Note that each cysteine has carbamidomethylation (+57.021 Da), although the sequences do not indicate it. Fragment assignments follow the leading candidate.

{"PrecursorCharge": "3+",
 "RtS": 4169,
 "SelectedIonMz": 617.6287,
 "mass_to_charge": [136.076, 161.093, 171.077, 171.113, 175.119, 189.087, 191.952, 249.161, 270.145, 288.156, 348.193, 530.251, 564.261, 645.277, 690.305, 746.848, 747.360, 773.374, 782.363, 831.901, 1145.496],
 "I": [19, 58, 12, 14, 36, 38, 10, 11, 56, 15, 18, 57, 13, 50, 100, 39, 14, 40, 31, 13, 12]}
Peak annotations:
175.119 → y1
530.251 → y4
645.277 → y5
773.374 → y6
1145.496 → y9
690.305 → y11²⁺
746.848 → y12²⁺
782.363 → y13²⁺
831.901 → y14²⁺
189.087 → b2
288.156 → b3
171.077 → b2-H2O
270.145 → b3-H2O
161.093 → a2
171.113 → int VA
348.193 → int AIY
136.076 → imm Y
Peptide candidates:
1) TSVAIYAEQDKN[Deamidated]SMHR [0.99]
Mods: deamidation on N12
Chemical formula: C77H123N23O28S
Monoisotopic mass: 1849.8629 Da
Precursor mass error: +0.8 ppm
Intensity explained: 93%
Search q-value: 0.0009
Order not fixed by the main ion series: T1-S2, Y6-A7, E8-D10, S13-H15

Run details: The material is from Caenorhabditis elegans. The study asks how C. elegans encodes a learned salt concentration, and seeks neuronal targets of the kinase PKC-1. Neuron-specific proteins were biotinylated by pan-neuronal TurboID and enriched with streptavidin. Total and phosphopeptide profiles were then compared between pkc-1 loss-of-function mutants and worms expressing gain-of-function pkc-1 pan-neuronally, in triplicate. The sample: material: whole animals, neuronal proteins labelled by TurboID; genotype: pkc-1(nj3) loss of function; pan-neuronal TurboID; time: young adult; extract: streptavidin-enriched proteins, total peptides. Protease: trypsin. Mass spectrometer Q Exactive HF, fragmentation HCD.